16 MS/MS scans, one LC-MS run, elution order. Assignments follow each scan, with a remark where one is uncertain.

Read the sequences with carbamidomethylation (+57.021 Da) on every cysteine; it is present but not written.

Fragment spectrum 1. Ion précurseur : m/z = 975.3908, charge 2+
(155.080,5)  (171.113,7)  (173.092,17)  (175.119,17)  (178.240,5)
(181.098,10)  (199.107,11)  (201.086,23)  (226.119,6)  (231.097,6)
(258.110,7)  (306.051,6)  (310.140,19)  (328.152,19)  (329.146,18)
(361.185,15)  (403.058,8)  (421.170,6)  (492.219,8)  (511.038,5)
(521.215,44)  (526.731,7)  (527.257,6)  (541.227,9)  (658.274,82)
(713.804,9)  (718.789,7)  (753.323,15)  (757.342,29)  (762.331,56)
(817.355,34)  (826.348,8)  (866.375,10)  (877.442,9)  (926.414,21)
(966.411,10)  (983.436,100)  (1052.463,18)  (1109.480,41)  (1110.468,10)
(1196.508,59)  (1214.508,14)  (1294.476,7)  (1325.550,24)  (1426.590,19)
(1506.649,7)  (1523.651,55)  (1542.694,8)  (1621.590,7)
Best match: AEQPTESGS(+79.97)PEVHCGER
Probability correct: 0.99
Other candidates: nothing close
Molecular formula: C74H117N24O34PS
Peak labels: 175.119 (y1), 361.185 (y3), 521.215 (y4), 658.274 (y5), 757.342 (y6), 983.436 (y8), 492.219 (y8²⁺), 1294.476 (y11), 201.086 (b2), 329.146 (b3), 1052.463 (y9-H3PO4), 526.731 (y9-H3PO4²⁺), 1109.480 (y10-H3PO4), 1196.508 (y11-H3PO4), 1325.550 (y12-H3PO4), 1426.590 (y13-H3PO4), 713.804 (y13-H3PO4²⁺), 1523.651 (y14-H3PO4), 762.331 (y14-H3PO4²⁺), 966.411 (b10-H3PO4), 173.092 (a2), 171.113 (internal-PT-CO), 181.098 (internal-PT-H2O), 199.107 (internal-PT), 226.119 (internal-QP), 231.097 (internal-TE), 258.110 (internal-EQ), 310.140 (internal-PTE-H2O), 328.152 (internal-PTE)

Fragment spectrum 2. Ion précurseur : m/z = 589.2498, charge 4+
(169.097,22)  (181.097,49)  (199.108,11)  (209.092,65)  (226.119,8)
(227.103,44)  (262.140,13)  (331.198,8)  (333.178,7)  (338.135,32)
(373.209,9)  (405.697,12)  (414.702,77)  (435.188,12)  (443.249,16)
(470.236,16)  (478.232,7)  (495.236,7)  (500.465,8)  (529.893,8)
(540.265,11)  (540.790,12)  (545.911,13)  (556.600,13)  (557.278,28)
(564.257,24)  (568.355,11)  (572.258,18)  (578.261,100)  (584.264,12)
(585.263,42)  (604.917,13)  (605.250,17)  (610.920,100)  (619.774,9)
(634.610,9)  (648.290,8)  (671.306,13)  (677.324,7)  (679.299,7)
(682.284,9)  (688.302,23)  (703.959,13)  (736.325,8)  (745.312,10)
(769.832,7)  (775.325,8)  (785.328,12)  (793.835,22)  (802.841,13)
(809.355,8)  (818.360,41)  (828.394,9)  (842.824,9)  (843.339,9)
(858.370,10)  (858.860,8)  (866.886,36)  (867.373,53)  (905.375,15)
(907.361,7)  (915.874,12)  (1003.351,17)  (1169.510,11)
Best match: EPEPAPPYHS(+79.97)PEDSRDHADK
Probability correct: 0.99
Other candidates: nothing close
Molecular formula: C97H141N28O39P
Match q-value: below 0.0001
Peak labels: 262.140 (y2), 333.178 (y3), 470.236 (y4), 585.263 (y5), 828.394 (y7), 414.702 (y7²⁺), 1169.510 (y10), 915.874 (y15²⁺), 610.920 (y15³⁺), 500.465 (y17⁴⁺), 227.103 (b2), 405.697 (y7-H2O²⁺), 619.774 (y11-H3PO4²⁺), 688.302 (y12-H3PO4²⁺), 769.832 (y13-H3PO4²⁺), 818.360 (y14-H3PO4²⁺), 866.886 (y15-H3PO4²⁺), 907.361 (y15-NH3²⁺), 209.092 (b2-H2O), 338.135 (b3-H2O), 435.188 (b4-H2O), 199.108 (a2), 785.328 (prec³⁺), 169.097 (internal-PA), 495.236 (internal-PPYH)

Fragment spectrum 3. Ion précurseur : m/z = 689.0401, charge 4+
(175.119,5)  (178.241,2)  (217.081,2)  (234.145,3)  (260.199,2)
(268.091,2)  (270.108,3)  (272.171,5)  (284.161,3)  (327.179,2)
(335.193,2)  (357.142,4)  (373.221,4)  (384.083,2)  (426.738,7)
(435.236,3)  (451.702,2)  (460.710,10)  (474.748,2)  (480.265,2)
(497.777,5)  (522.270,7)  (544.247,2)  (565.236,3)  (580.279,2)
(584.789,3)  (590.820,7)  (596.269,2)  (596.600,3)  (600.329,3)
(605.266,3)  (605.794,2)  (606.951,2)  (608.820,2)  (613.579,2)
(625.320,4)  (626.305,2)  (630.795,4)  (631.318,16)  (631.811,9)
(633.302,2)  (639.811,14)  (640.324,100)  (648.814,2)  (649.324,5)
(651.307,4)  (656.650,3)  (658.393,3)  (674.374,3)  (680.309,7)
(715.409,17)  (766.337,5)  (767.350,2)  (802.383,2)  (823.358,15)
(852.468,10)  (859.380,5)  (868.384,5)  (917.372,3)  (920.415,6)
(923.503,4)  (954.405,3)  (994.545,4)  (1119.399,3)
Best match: VDHKDVGTEPRS(+79.97)DDDSPGDESYPR
Probability correct: 0.55
Other candidates: VDHKDVGT(+79.97)EPRSDDDSPGDESYPR (0.20); VDHKDVGTEPRSDDDS(+79.97)PGDESYPR (0.15)
Peak labels (top candidate): 175.119 (y1), 272.171 (y2), 435.236 (y3), 522.270 (y4), 651.307 (y5), 766.337 (y6), 823.358 (y7), 920.415 (y8), 460.710 (y8²⁺), 480.265 (b4), 917.372 (b16²⁺), 633.302 (y5-H2O), 451.702 (y8-H2O²⁺), 767.350 (b14-H3PO4²⁺), 868.384 (b16-H3PO4²⁺)

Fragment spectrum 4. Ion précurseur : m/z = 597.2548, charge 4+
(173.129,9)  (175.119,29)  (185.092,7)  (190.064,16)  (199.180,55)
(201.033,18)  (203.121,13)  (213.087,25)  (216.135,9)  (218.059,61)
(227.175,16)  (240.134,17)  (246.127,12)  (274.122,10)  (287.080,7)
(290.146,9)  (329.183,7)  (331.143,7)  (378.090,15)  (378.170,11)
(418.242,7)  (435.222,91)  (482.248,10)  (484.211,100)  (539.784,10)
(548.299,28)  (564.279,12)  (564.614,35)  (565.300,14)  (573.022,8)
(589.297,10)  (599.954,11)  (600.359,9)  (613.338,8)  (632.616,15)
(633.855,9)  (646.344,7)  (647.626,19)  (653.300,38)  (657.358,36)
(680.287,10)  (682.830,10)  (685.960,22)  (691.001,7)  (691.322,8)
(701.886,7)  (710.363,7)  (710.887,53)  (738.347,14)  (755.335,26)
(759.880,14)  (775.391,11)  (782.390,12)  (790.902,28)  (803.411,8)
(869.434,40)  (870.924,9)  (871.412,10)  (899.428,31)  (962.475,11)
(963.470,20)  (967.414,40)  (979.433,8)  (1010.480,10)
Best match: GCLCGCCPGHSSQKVS(+79.97)LKDR
Probability correct: 0.50
Other candidates: GCLCGCCPGHS(+79.97)SQKVSLKDR (0.25); GCLCGCCPGHSS(+79.97)QKVSLKDR (0.25)
Peak labels (top candidate): 175.119 (y1), 290.146 (y2), 418.242 (y3), 682.830 (y11²⁺), 759.880 (y13²⁺), 632.616 (y16³⁺), 685.960 (y17³⁺), 218.059 (b2), 331.143 (b3), 633.855 (y11-H3PO4²⁺), 710.887 (y13-H3PO4²⁺), 790.902 (y14-H3PO4²⁺), 870.924 (y15-H3PO4²⁺), 899.428 (y16-H3PO4²⁺), 979.433 (y17-H3PO4²⁺), 190.064 (a2), 378.090 (internal-CGC)

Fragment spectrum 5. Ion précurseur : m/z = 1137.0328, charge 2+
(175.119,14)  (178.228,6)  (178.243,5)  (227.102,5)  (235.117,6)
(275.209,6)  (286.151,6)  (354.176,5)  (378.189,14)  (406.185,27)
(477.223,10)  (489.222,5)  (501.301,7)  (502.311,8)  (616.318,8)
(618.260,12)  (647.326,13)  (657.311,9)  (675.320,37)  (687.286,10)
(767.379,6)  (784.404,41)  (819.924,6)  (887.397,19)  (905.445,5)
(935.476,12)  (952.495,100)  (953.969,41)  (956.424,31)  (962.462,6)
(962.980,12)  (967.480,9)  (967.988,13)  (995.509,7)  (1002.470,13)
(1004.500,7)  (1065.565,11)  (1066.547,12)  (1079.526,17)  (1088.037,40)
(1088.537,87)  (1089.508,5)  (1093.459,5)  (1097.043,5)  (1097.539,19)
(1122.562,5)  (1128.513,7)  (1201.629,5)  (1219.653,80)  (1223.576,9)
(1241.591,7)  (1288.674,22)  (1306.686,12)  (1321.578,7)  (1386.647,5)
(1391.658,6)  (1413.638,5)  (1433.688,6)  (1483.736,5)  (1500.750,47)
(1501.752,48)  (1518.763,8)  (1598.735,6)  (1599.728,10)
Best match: APTPGGGHPDS(+79.97)PGLPAPAGQQQR
Probability correct: 0.90
Other candidates: nothing close
Molecular formula: C93H146N31O34P
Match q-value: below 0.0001
Peak labels: 175.119 (y1), 616.318 (y5), 784.404 (y7), 952.495 (y9), 1065.565 (y10), 1219.653 (y12), 1386.647 (y13), 1598.735 (y15), 1002.470 (y20²⁺), 675.320 (b8), 887.397 (b10), 1321.578 (b14), 286.151 (y2-NH3), 767.379 (y7-NH3), 935.476 (y9-NH3), 1288.674 (y13-H3PO4), 1500.750 (y15-H3PO4), 657.311 (b8-H2O), 956.424 (b11-H3PO4), 1223.576 (b14-H3PO4), 1391.658 (b16-H3PO4), 647.326 (a8), 1088.037 (prec-H3PO4²⁺), 1128.513 (prec-NH3²⁺), 235.117 (internal-HP), 354.176 (internal-PAGQ), 406.185 (internal-PGGGH), 1088.537 (prec-H3PO4²⁺ 13C), 1501.752 (y15-H3PO4 13C), 1599.728 (y15 13C)

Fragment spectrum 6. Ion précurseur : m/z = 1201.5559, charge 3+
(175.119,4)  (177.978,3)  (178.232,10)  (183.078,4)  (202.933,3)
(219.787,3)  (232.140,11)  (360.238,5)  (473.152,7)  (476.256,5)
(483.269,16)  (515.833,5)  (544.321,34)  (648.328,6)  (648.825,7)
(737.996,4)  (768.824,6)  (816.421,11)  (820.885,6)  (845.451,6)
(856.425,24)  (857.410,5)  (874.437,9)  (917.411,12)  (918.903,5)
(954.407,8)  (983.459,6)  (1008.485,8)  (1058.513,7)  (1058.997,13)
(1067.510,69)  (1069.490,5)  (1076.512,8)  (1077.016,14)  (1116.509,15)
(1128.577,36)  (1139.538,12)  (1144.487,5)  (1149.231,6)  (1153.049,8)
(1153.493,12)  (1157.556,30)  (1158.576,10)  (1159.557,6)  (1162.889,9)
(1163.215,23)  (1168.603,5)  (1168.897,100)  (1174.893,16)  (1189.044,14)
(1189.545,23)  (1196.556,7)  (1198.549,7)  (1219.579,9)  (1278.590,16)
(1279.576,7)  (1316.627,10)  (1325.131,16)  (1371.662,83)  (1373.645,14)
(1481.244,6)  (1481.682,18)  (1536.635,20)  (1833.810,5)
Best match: ASAPRPPPAPADGADPAPVEESEARPDGEGS(+79.97)PSKGR
Probability correct: 0.90
Other candidates: nothing close
Molecular formula: C147H233N46O58P
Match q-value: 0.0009
Peak labels: 175.119 (y1), 232.140 (y2), 360.238 (y3), 544.321 (y5), 954.407 (y9), 1116.509 (y21²⁺), 483.269 (b5), 845.451 (b9), 1128.577 (b12), 1371.662 (b15), 1325.131 (b27²⁺), 856.425 (y9-H3PO4), 648.328 (y13-H3PO4²⁺), 820.885 (y16-H3PO4²⁺), 983.459 (y19-H3PO4²⁺), 1067.510 (y21-H3PO4²⁺), 1189.044 (y24-H3PO4²⁺), 1316.627 (b27-NH3²⁺), 1168.897 (prec-H3PO4³⁺), 648.825 (y13-H3PO4²⁺ 13C), 1189.545 (y24-H3PO4²⁺ 13C)

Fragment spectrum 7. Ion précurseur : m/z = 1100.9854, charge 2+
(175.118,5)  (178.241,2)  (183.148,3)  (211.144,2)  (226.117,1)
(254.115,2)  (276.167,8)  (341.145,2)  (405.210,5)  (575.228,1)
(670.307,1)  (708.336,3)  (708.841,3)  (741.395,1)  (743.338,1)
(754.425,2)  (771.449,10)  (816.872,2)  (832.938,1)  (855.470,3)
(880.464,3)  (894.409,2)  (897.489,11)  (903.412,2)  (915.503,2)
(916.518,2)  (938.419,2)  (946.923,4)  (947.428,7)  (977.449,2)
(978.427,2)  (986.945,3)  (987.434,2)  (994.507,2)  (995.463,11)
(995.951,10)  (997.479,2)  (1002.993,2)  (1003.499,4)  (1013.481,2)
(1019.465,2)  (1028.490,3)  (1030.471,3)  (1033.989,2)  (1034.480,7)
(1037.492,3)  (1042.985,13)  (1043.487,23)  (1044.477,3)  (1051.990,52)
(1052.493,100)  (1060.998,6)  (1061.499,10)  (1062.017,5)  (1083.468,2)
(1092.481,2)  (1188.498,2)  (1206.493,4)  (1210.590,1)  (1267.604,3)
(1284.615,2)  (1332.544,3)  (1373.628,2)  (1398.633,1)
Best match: LPSSSSEMGSQDGS(+79.97)PLRETR
Probability correct: 0.90
Other candidates: nothing close
Molecular formula: C84H142N27O38PS
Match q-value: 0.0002
Peak labels: 175.118 (y1), 276.167 (y2), 405.210 (y3), 771.449 (y6), 995.463 (y8), 211.144 (b2), 1206.493 (b12), 754.425 (y6-NH3), 897.489 (y8-H3PO4), 977.449 (y8-H2O), 978.427 (y8-NH3), 1284.615 (y12-H3PO4), 708.336 (y13-H3PO4²⁺), 903.412 (y17-H3PO4²⁺), 946.923 (y18-H3PO4²⁺), 670.307 (b7-H2O), 1188.498 (b12-H2O), 1332.544 (b14-H3PO4), 183.148 (a2), 1051.990 (prec-H3PO4²⁺), 575.228 (internal-PSSSSE), 708.841 (y13-H3PO4²⁺ 13C), 947.428 (y18-H3PO4²⁺ 13C), 1052.493 (prec-H3PO4²⁺ 13C)

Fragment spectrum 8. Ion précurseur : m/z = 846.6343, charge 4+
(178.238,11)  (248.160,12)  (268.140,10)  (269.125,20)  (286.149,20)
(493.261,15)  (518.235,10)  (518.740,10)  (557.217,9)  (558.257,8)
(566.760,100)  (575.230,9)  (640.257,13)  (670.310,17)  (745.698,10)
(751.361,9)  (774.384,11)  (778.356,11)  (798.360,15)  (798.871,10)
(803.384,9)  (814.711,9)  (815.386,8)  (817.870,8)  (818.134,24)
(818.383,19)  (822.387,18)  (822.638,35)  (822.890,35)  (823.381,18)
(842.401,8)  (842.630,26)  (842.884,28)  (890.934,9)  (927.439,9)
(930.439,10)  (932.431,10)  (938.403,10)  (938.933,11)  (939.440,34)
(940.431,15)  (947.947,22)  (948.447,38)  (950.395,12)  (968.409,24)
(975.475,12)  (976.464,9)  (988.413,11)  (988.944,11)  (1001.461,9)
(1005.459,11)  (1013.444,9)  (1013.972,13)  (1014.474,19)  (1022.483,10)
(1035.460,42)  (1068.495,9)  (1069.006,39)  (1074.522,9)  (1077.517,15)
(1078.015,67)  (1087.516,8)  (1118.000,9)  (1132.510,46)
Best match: ERPGS(+79.97)TGEGDLVSLRENDMKPPDNTDSASTK
Probability correct: 0.55
Other candidates: ERPGST(+79.97)GEGDLVSLRENDMKPPDNTDSASTK (0.25); ERPGSTGEGDLVS(+79.97)LRENDMKPPDNTDSASTK (0.05)
Peak labels (top candidate): 248.160 (y2), 493.261 (y5), 823.381 (y8), 938.403 (y9), 1035.460 (y10), 518.235 (y10²⁺), 1132.510 (y11), 566.760 (y11²⁺), 286.149 (b2), 817.870 (b15²⁺), 1001.461 (y18-NH3²⁺), 268.140 (b2-H2O), 269.125 (b2-NH3), 968.409 (b10-H3PO4), 947.947 (b18-H3PO4²⁺), 988.413 (b18-NH3²⁺), 1077.517 (b20-H3PO4²⁺), 1118.000 (b20-NH3²⁺), 640.257 (internal-PPDNTD), 518.740 (y10²⁺ 13C), 948.447 (b18-H3PO4²⁺ 13C)

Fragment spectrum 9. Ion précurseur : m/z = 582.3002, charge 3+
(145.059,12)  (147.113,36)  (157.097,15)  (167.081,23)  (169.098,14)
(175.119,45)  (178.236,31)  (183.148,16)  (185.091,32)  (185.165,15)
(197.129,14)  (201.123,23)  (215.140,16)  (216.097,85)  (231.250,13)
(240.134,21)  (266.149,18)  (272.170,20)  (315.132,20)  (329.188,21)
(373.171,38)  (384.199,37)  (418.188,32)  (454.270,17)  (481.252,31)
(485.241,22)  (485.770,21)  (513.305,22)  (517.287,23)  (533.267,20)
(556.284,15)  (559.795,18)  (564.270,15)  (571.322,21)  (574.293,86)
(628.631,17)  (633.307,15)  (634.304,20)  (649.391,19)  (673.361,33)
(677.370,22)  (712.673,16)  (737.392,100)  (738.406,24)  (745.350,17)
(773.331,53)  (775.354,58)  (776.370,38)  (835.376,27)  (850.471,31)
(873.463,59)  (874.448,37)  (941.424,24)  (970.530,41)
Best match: SRAS(+79.97)PPVPSLVGTSGPR
Probability correct: 0.90
Other candidates: S(+79.97)RASPPVPSLVGTSGPR (0.10)
Molecular formula: C71H122N23O26P
Peak labels (top candidate): 175.119 (y1), 272.170 (y2), 329.188 (y3), 574.293 (y6), 673.361 (y7), 873.463 (y9), 970.530 (y10), 485.770 (y10²⁺), 775.354 (b7), 556.284 (y6-H2O), 384.199 (b4-H3PO4), 481.252 (b5-H3PO4), 677.370 (b7-H3PO4), 941.424 (b9-H2O)

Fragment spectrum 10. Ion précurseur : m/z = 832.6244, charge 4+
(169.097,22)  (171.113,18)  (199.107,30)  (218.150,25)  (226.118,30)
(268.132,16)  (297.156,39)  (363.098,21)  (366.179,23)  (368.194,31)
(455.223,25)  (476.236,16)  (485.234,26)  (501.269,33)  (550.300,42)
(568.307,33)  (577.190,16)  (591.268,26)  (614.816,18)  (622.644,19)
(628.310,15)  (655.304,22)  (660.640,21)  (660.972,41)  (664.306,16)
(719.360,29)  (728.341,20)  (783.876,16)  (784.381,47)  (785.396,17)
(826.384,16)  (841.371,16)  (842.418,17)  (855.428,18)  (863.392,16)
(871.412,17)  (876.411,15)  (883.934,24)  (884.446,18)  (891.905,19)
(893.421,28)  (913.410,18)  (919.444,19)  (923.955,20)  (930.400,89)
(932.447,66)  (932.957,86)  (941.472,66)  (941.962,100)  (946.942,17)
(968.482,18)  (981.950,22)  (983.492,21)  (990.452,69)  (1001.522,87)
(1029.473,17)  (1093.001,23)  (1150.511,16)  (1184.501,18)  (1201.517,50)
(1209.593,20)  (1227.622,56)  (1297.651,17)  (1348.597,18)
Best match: APQASICSDVDGFPTSQATS(+79.97)PEPGKKDEEAK
Probability correct: 0.65
Other candidates: APQASICSDVDGFPTS(+79.97)QATSPEPGKKDEEAK (0.20); APQASICSDVDGFPTSQAT(+79.97)SPEPGKKDEEAK (0.10)
Peak labels (top candidate): 218.150 (y2), 476.236 (y4), 591.268 (y5), 719.360 (y6), 1001.522 (y9), 501.269 (y9²⁺), 1227.622 (y11), 990.452 (y18²⁺), 660.640 (y18³⁺), 169.097 (b2), 297.156 (b3), 368.194 (b4), 455.223 (b5), 568.307 (b6), 728.341 (b7), 930.400 (b9), 1029.473 (b10), 1201.517 (b12), 1348.597 (b13), 842.418 (y16-H3PO4²⁺), 941.472 (y18-H3PO4²⁺), 981.950 (y18-NH3²⁺), 550.300 (b6-H2O), 1184.501 (b12-NH3), 171.113 (internal-PT-CO), 199.107 (internal-PT), 226.118 (internal-PQ), 363.098 (internal-CSD), 485.234 (internal-PTSQA), 660.972 (y18³⁺ 13C)

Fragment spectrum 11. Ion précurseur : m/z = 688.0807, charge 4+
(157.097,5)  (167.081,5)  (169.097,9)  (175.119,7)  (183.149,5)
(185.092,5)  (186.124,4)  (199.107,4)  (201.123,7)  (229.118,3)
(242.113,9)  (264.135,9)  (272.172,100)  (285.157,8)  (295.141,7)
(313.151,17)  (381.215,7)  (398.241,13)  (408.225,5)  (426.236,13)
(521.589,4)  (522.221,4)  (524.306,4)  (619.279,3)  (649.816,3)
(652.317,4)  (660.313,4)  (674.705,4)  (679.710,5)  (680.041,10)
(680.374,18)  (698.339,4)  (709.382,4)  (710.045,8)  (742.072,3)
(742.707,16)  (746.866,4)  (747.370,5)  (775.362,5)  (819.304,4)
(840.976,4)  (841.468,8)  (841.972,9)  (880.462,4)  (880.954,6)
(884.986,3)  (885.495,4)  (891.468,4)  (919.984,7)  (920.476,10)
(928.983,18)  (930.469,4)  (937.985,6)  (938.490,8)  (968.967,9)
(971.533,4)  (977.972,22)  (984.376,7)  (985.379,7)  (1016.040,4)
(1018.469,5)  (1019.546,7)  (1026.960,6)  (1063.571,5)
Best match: SGPALPPEGTLARS(+79.97)PSIDS(+79.97)IQKDPR
Probability correct: 0.20
Other candidates: SGPALPPEGTLARS(+79.97)PS(+79.97)IDSIQKDPR (0.15); SGPALPPEGT(+79.97)LARS(+79.97)PSIDSIQKDPR (0.10); SGPALPPEGTLARSPS(+79.97)IDS(+79.97)IQKDPR (0.05)
Peak labels (top candidate): 175.119 (y1), 272.172 (y2), 775.362 (y20³⁺), 242.113 (b3), 313.151 (b4), 426.236 (b5), 295.141 (b4-H2O), 408.225 (b5-H2O), 285.157 (a4), 398.241 (a5)

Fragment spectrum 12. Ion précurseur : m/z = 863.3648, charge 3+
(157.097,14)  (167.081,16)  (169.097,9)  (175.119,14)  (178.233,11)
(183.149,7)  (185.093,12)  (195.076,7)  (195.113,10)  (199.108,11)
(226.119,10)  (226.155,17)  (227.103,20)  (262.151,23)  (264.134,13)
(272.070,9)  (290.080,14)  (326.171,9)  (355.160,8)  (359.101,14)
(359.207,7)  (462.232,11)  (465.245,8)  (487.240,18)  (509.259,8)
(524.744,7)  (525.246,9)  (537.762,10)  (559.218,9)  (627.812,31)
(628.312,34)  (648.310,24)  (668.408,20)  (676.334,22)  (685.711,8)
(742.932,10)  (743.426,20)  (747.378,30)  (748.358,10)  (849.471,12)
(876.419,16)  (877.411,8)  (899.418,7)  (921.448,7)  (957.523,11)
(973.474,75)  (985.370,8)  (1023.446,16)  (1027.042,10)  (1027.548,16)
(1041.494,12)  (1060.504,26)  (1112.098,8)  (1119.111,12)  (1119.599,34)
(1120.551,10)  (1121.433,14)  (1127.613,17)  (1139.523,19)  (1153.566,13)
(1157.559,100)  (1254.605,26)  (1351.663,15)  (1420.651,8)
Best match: ECSLS(+79.97)PKSTS(+79.97)PPPSPEVWAESR
Probability correct: 0.45
Other candidates: ECSLS(+79.97)PKS(+79.97)TSPPPSPEVWAESR (0.20); ECS(+79.97)LSPKSTS(+79.97)PPPSPEVWAESR (0.10); ECSLS(+79.97)PKST(+79.97)SPPPSPEVWAESR (0.05)
Peak labels (top candidate): 175.119 (y1), 262.151 (y2), 462.232 (y4), 648.310 (y5), 747.378 (y6), 876.419 (y7), 973.474 (y8), 487.240 (y8²⁺), 1060.504 (y9), 1157.559 (y10), 1254.605 (y11), 627.812 (y11²⁺), 1351.663 (y12), 676.334 (y12²⁺), 290.080 (b2), 272.070 (b2-H2O), 359.101 (b3-H2O), 559.218 (b5-H3PO4), 157.097 (internal-PS-CO), 167.081 (internal-PS-H2O), 185.093 (internal-PS), 195.113 (internal-PP), 199.108 (internal-PE-CO), 226.155 (internal-PK), 227.103 (internal-PE), 326.171 (internal-PEV), 628.312 (y11²⁺ 13C)

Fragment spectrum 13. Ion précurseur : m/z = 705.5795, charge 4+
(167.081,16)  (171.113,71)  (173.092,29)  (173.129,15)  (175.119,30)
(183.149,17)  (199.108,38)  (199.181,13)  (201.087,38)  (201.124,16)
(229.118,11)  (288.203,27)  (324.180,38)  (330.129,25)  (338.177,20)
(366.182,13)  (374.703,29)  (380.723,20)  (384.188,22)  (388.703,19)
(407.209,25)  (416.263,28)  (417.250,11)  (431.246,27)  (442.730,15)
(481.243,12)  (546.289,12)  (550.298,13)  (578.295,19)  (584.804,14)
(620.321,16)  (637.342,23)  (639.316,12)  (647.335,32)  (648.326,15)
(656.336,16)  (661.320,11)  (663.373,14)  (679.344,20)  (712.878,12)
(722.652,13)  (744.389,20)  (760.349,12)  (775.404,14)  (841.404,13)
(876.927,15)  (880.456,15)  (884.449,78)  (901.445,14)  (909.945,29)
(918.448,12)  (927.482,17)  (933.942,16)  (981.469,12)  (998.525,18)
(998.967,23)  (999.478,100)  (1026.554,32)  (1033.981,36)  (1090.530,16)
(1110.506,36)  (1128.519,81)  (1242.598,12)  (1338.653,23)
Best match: AEEVILAEDET(+79.97)DVEQRHPFDGALR
Probability correct: 0.90
Other candidates: nothing close
Molecular formula: C117H184N33O46P
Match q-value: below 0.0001
Peak labels: 175.119 (y1), 288.203 (y2), 416.263 (y4), 775.404 (y7), 712.878 (y12²⁺), 201.087 (b2), 330.129 (b3), 933.942 (y16-H3PO4²⁺), 1033.981 (y18-H3PO4²⁺), 1090.530 (y19-H3PO4²⁺), 173.092 (a2)

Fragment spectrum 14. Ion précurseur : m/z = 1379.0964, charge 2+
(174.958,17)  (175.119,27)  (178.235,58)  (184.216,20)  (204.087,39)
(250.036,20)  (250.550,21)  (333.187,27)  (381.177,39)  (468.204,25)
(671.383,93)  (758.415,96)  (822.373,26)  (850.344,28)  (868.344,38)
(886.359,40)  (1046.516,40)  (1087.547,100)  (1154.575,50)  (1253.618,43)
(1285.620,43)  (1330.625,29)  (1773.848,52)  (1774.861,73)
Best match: GPPEGSETMPYIDES(+79.97)PTMSPQLSAR
Probability correct: 0.90
Other candidates: nothing close
Molecular formula: C113H178N29O45PS2
Peak labels: 175.119 (y1), 333.187 (y3), 671.383 (y6), 758.415 (y7), 1087.547 (y10), 381.177 (b4), 886.359 (b9), 1285.620 (y12-H3PO4), 1773.848 (y16-H3PO4), 868.344 (b9-H2O), 1774.861 (y16-H3PO4 13C)

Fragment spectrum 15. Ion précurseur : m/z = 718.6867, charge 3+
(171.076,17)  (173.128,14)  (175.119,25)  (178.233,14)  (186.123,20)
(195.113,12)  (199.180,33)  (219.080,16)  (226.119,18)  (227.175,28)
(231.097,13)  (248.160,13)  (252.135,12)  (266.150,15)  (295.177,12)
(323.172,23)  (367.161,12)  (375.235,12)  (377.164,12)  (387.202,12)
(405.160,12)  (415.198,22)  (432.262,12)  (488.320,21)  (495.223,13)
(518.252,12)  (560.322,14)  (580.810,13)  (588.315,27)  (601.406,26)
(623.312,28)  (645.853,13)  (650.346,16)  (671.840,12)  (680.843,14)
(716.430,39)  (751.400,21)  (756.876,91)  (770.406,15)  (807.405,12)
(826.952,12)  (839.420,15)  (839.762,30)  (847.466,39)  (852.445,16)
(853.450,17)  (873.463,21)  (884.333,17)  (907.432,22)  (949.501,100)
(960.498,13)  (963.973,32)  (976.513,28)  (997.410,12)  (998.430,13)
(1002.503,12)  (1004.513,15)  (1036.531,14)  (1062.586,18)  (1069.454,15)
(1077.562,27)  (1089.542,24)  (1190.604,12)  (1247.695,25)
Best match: MS(+79.97)GFIYQGKLPTTGMTITK
Probability correct: 0.65
Other candidates: MSGFIY(+79.97)QGKLPTTGMTITK (0.35)
Peak labels (top candidate): 248.160 (y2), 650.346 (y6), 751.400 (y7), 852.445 (y8), 949.501 (y9), 1062.586 (y10), 1247.695 (y12), 405.160 (b4-H3PO4), 853.450 (y8 13C)

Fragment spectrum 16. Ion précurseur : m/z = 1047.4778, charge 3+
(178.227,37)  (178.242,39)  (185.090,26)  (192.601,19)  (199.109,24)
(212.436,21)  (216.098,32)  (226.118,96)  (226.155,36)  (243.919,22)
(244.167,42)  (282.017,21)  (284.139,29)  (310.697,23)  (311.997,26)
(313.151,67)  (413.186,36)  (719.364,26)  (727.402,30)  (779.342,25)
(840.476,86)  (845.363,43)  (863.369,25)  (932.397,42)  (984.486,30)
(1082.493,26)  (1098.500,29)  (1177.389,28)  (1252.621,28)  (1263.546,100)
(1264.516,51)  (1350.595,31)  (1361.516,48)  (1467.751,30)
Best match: KPSLVSDLPWEGASPQSPSFSGSEDSGS(+79.97)PK
Probability correct: 0.50
Other candidates: KPSLVSDLPWEGASPQSPSFSGSEDS(+79.97)GSPK (0.20); KPSLVSDLPWEGASPQSPSFSGS(+79.97)EDSGSPK (0.15)
Peak labels (top candidate): 244.167 (y2), 1361.516 (y13), 226.155 (b2), 727.402 (b7), 840.476 (b8), 1467.751 (b14), 845.363 (y9-H3PO4), 932.397 (y10-H3PO4), 1263.546 (y13-H3PO4), 1350.595 (y14-H3PO4), 216.098 (internal-GAS), 313.151 (internal-SPQ)

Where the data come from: The material is from Mus musculus. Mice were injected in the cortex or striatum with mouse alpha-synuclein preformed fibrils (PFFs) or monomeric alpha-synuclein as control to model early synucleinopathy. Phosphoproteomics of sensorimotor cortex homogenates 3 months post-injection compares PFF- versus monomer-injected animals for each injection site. The sample: strain: C57; material: sensorimotor cortex homogenate; treatment: alpha-synuclein preformed fibrils; time: 3 months post-injection; extract: phosphopeptide enrichment (PolyMAC). The protein sample was treated with trypsin for digestion. Mass spectrometer Orbitrap Fusion Lumos, fragmentation HCD.